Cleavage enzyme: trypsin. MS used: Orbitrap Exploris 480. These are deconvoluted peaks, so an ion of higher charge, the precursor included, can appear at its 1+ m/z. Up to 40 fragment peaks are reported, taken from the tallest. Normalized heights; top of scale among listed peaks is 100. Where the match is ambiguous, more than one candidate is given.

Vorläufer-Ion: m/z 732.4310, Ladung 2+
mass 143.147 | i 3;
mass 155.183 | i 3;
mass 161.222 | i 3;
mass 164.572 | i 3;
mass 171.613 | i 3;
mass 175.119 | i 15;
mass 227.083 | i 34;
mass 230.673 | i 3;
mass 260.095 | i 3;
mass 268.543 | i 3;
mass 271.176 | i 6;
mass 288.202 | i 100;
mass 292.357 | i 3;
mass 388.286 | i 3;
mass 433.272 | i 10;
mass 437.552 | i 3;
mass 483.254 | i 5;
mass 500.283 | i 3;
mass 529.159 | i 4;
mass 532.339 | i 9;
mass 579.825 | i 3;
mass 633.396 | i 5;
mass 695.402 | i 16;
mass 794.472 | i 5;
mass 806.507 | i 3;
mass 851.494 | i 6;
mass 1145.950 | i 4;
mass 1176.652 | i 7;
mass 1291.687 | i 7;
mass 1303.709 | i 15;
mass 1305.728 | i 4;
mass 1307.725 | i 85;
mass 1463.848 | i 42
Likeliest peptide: [TMTpro]-QVYVGLPDIR - 0.99
PTMs: a TMTpro tag on the N-terminus
Elemental formula: C61[13C]7H111N15[15N]2O18
Calculated mass: 1462.8469 Da
Precursor error: +0.4 ppm
Share of listed intensity explained: 53%
Observed mass: 1462.847 Da
Order not fixed by the main ion series: P7-D8
Fragment annotation: 175.12 [y1] | 271.18 [y2-NH3] | 288.20 [y2] | 433.27 [b1] | 483.25 [y4-NH3] | 500.28 [y4] | 532.34 [b2] | 695.40 [b3] | 794.47 [b4] | 851.49 [b5] | 1176.65 [b8] | 1463.85 [precursor]